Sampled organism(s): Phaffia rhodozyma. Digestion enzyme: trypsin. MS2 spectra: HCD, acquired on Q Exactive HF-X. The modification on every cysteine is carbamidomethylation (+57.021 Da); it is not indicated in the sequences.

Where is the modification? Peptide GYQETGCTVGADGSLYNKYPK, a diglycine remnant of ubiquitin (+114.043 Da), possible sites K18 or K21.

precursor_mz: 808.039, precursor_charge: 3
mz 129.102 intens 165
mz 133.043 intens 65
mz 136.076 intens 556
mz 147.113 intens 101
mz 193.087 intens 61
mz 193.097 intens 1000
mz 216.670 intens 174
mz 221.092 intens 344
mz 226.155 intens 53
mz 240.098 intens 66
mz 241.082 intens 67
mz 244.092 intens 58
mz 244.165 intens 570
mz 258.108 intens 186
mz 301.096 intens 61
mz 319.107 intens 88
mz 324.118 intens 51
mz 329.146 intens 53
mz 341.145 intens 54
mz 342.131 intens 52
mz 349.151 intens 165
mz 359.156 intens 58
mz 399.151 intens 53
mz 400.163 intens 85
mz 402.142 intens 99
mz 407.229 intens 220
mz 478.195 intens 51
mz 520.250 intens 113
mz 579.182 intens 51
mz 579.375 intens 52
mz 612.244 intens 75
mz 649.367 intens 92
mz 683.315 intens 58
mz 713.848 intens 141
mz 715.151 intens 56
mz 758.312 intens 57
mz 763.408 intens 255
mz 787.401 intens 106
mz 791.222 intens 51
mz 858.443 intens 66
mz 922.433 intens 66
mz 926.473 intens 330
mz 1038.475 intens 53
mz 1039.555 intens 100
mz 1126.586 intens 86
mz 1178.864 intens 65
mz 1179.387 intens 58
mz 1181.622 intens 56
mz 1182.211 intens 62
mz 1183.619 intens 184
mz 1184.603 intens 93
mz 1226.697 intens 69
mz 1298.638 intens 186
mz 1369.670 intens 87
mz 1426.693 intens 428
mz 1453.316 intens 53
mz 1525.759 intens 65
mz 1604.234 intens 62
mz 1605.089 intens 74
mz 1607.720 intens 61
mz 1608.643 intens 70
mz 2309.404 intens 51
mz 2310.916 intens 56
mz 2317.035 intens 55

Answer: K18 (GYQETGCTVGADGSLYNK[+114.0429]YPK). A fit to y1 at 147.113, y2 at 244.165 and y3 at 407.229 is obtained with K18 and not with K21.

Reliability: 99%
Matched peaks: 147.11 [y1], 244.17 [y2], 407.23 [y3], 649.37 [y4], 763.41 [y5], 926.47 [y6], 1039.56 [y7], 1126.59 [y8], 1183.62 [y9], 1298.64 [y10], 1369.67 [y11], 1426.69 [y12], 713.85 [y12(2+)], 1525.76 [y13], 922.43 [y16(2+)], 221.09 [b2], 349.15 [b3], 478.20 [b4], 129.10 [y1-H2O], 226.16 [y2-H2O], 193.10 [a2], 240.10 [int(QE-H2O)], 244.09 [int(GAD)], 258.11 [int(QE)], 301.10 [int(TGC-H2O)], 319.11 [int(TGC)], 341.15 [int(QET-H2O)], 359.16 [int(QET)], 520.25 [int(YNK[+114.0429])], 683.32 [int(YNK[+114.0429]Y)], 133.04 [imm. C(cam)], 136.08 [imm. Y]